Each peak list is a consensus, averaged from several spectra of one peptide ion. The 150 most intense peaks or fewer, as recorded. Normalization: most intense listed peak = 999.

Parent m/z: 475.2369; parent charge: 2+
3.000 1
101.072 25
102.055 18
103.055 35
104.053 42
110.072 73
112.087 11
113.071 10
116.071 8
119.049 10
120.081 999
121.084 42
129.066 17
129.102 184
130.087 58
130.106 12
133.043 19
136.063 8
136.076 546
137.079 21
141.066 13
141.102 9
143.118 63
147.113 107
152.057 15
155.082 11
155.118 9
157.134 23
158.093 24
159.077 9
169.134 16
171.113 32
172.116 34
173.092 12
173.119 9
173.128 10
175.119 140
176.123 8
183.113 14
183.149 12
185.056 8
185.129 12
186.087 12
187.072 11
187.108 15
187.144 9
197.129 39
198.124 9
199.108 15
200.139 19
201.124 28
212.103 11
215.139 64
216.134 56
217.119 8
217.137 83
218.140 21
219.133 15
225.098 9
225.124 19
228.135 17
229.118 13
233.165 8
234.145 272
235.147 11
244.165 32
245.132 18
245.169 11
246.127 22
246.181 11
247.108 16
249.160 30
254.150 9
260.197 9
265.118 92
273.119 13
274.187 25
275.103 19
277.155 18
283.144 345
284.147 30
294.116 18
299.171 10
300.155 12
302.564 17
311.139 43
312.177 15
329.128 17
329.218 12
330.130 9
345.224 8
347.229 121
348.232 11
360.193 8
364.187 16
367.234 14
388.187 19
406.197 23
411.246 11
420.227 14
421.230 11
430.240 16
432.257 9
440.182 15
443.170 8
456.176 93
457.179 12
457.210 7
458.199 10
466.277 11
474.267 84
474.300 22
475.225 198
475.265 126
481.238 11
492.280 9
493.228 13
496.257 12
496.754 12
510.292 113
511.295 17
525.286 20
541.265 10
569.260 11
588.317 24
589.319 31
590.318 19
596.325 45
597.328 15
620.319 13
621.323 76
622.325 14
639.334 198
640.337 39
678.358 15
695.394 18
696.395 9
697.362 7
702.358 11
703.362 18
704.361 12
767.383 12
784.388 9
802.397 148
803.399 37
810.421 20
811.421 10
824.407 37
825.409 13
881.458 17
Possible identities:
1. FYEYLSK (99%)
Modifications: none
Chemical formula: C47H64N8O13
Intensity explained: 61%
Bond coverage: 6 of 6
Residues the ladder does not order: none
Labelled peaks:
| m/z | ion |
|---|---|
| 147.113 | y1 |
| 234.145 | y2 |
| 347.229 | y3 |
| 510.292 | y4 |
| 639.334 | y5 |
| 802.397 | y6 |
| 311.139 | b2 |
| 440.182 | b3 |
| 129.102 | y1-H2O |
| 130.087 | y1-NH3 |
| 216.134 | y2-H2O |
| 217.119 | y2-NH3 |
| 329.218 | y3-H2O |
| 492.280 | y4-H2O |
| 621.323 | y5-H2O |
| 784.388 | y6-H2O |
| 283.144 | a2 |
| 173.128 | internal LS-CO |
| 183.113 | internal LS-H2O |
| 201.124 | internal LS |
| 249.160 | internal YL-CO |
| 277.155 | internal YL |
| 364.187 | internal YLS |
| 388.187 | internal EYL-H2O |
| 406.197 | internal EYL |
| 456.176 | internal YEY |
| 493.228 | internal EYLS |
| 569.260 | internal YEYL |
| 102.055 | imm. E |
| 120.081 | imm. F |
| 136.076 | imm. Y |
| 121.084 | imm. F isotope |
| 130.106 | y1-H2O isotope |
| 137.079 | imm. Y isotope |
| 235.147 | y2 isotope |
| 284.147 | a2 isotope |
| 348.232 | y3 isotope |
| 457.179 | internal YEY isotope |
| 511.295 | y4 isotope |
| 622.325 | y5-H2O isotope |
| 640.337 | y5 isotope |
| 803.399 | y6 isotope |

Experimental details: Source species: Escherichia coli. Peptides were fragmented with HCD.